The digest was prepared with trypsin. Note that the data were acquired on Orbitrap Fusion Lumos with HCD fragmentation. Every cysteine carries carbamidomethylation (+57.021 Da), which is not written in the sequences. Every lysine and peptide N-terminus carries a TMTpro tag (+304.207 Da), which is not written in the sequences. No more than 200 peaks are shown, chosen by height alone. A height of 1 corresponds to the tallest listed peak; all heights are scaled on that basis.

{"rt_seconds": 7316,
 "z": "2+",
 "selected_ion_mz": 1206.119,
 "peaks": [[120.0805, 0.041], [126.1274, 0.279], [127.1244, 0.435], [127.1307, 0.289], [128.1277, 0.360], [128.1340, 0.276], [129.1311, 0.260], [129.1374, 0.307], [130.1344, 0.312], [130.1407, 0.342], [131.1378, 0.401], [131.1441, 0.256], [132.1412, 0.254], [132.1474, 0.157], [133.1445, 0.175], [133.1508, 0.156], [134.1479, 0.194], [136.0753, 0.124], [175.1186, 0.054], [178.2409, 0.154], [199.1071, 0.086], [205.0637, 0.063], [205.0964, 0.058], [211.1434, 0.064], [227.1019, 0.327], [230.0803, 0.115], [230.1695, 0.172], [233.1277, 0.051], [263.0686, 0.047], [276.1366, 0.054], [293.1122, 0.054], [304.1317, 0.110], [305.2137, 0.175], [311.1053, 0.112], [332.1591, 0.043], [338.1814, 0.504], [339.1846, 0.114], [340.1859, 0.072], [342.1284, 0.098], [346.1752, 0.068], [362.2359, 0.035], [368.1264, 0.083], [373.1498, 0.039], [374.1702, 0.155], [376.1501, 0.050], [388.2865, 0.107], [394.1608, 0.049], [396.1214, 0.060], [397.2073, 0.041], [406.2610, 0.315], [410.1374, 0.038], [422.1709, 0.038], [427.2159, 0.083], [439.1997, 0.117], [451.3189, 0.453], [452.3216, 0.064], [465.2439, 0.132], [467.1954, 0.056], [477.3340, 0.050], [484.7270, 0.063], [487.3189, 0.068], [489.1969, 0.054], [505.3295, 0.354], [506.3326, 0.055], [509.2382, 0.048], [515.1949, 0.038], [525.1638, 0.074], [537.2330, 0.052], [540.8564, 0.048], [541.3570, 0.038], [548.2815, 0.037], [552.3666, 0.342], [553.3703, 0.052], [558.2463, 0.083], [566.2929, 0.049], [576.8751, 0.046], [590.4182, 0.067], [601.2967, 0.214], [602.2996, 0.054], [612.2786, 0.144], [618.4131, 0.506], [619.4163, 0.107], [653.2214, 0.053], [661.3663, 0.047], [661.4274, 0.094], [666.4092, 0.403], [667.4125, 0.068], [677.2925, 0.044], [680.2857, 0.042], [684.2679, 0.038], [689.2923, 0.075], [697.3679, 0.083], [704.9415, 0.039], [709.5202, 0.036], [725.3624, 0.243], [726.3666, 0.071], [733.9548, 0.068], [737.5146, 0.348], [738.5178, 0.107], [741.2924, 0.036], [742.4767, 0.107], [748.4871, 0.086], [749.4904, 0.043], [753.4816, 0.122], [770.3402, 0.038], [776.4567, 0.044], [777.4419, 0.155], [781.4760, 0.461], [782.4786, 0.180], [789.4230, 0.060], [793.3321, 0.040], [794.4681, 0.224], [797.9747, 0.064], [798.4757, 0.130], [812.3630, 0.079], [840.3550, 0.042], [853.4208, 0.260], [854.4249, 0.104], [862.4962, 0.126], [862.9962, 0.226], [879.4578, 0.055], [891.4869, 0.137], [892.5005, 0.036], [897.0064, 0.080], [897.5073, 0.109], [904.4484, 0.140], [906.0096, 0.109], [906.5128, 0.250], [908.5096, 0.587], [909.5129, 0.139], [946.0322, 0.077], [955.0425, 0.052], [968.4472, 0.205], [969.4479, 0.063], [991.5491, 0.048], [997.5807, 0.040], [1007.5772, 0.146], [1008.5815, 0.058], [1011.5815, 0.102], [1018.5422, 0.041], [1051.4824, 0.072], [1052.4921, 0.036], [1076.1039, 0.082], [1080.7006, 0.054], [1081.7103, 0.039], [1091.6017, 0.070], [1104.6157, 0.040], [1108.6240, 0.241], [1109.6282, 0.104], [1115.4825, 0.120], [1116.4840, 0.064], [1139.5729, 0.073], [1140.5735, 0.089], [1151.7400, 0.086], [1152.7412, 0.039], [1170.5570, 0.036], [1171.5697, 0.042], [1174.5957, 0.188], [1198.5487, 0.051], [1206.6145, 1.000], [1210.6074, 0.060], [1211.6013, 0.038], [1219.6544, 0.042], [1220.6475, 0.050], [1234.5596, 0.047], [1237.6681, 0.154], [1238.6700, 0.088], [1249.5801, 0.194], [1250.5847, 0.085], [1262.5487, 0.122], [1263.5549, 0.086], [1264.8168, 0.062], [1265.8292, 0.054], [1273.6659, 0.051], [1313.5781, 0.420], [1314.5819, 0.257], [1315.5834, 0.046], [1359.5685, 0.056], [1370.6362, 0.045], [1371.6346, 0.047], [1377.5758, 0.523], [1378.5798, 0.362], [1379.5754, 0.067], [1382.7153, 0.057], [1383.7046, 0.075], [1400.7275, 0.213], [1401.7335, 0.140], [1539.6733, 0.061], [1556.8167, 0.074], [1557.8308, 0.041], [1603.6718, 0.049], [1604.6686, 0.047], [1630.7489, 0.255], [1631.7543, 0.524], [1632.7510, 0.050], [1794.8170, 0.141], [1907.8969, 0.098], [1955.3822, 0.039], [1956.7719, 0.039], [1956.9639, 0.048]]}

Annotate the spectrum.
175.12 = y1 +R, 338.18 = y2 +Y, 566.29 = y4 +LD, 879.46 = y7 +ALE, 1139.57 = y9 +PY, 1210.61 = y10 +A, 1370.64 = y11 +C, 1630.75 = y13 +PY, 406.26 = b1 +T, 505.33 = b2 +V, 618.41 = b3 +L, 781.48 = b4 +Y, 548.28 = y4-H2O, 487.32 = b2-H2O, 477.33 = a2, 590.42 = a3, 753.48 = a4, 136.08 = Imm-Y, 305.21 = cleaved tag, 126.13 = tag reporter, 127.12 = tag reporter, 127.13 = tag reporter, 128.13 = tag reporter, 128.13 = tag reporter, 129.13 = tag reporter, 129.14 = tag reporter, 130.13 = tag reporter, 130.14 = tag reporter, 131.14 = tag reporter, 131.14 = tag reporter, 132.14 = tag reporter, 132.15 = tag reporter, 133.14 = tag reporter, 133.15 = tag reporter, 134.15 = tag reporter, 339.18 = y2 isotope, 506.33 = b2 isotope, 619.42 = b3 isotope, 782.48 = b4 isotope, 1140.57 = y9 isotope, 1211.60 = y10 isotope, 1371.63 = y11 isotope

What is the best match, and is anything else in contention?
TVLYPYCAPYALELDYR, 0.99

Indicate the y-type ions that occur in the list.
y1, y2, y4, y7, y9, y10, y11 and y13.

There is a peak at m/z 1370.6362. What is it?
m/z 1370.6362 is assigned as y11, that is, the last 11 residues (CAPYALELDYR), charge 1+.

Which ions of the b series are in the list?
b1, b2, b3 and b4.